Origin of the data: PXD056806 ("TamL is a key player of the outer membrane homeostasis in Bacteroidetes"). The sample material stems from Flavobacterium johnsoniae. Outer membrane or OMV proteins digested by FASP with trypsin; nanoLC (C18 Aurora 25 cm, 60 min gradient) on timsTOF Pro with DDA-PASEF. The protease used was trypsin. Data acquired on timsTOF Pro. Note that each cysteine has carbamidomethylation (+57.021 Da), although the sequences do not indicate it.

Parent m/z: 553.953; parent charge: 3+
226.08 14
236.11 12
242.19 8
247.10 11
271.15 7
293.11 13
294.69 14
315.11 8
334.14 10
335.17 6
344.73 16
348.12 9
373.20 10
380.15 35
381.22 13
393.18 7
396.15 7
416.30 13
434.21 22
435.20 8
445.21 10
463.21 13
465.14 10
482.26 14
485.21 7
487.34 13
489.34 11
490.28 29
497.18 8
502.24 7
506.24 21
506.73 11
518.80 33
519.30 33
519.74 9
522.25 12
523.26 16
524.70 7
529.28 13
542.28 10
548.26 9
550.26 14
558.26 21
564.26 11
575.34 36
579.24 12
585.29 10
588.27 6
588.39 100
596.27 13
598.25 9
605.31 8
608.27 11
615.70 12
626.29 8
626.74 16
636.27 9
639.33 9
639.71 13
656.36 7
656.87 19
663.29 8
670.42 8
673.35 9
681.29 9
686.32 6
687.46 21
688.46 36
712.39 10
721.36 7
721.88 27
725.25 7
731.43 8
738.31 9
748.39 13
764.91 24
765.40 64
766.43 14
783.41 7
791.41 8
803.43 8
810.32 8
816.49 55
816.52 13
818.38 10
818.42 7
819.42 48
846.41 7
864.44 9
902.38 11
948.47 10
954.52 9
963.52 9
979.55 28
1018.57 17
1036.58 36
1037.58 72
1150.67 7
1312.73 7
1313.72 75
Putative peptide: MSEYLGYEVTALKR (high)
Molecular formula: C74H118N18O23S | Monoisotopic mass: 1658.8338 Da | Share of listed intensity explained: 32% | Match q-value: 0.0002
Peak assignments: y5 588.39; y7 816.49; y9 1036.58; y10(2+) 575.34; y9(2+) 13C 519.30; y9(2+) 518.80; y8(2+) 490.28; y8 979.55; y13(2+) 764.91; y6 687.46; y11(2+) 656.87; y9-18 1018.57; y5(2+) 294.69; y4 487.34; y3 416.30; y12-18(2+) 712.39; b3 348.12; b6 681.29; y6-17 670.42; b6-18 663.29; y11 1312.73